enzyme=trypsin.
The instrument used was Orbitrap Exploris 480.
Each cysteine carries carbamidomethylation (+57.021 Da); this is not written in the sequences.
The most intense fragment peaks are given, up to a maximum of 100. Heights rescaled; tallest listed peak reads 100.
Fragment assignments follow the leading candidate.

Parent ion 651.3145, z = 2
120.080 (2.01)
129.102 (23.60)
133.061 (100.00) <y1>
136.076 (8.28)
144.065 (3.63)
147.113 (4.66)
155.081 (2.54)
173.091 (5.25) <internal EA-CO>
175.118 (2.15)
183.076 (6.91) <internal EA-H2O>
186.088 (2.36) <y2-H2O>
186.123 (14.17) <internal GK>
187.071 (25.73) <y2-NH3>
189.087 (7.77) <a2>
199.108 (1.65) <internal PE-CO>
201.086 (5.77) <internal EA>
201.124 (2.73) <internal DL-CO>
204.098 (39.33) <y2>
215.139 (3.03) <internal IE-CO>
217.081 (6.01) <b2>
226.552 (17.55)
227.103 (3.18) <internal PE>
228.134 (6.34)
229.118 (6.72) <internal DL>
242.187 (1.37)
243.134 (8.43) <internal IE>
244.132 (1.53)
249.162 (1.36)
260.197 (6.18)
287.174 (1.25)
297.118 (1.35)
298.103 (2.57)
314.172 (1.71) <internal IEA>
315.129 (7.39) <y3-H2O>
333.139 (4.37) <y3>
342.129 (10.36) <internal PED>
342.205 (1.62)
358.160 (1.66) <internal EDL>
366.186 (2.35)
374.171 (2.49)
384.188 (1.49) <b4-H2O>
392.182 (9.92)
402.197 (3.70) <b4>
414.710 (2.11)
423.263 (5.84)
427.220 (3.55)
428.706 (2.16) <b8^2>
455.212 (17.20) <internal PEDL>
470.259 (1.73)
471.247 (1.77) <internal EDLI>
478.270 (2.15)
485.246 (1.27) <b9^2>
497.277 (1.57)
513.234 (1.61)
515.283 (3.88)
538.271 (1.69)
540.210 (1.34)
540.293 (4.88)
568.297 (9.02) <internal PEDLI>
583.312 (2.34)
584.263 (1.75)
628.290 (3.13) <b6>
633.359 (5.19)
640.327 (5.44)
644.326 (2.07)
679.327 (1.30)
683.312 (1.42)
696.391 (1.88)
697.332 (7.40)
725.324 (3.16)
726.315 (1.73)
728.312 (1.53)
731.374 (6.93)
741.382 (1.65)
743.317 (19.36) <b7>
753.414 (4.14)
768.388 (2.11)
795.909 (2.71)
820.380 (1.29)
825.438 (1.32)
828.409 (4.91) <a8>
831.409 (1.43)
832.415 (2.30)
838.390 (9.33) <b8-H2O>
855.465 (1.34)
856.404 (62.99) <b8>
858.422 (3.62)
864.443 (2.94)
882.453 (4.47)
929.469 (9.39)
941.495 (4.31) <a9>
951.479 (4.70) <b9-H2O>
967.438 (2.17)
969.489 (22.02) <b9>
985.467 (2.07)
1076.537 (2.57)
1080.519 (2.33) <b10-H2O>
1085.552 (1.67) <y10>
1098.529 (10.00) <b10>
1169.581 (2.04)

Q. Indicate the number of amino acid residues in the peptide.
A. A total of 12 residues.

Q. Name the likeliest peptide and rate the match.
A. DTGKPEDLIEAN
Reliability: 0.99
Lower-ranked matches: none in contention

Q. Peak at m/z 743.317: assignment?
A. Peak m/z 743.317 -> b7: the first 7 residues (DTGKPED), charge 1+.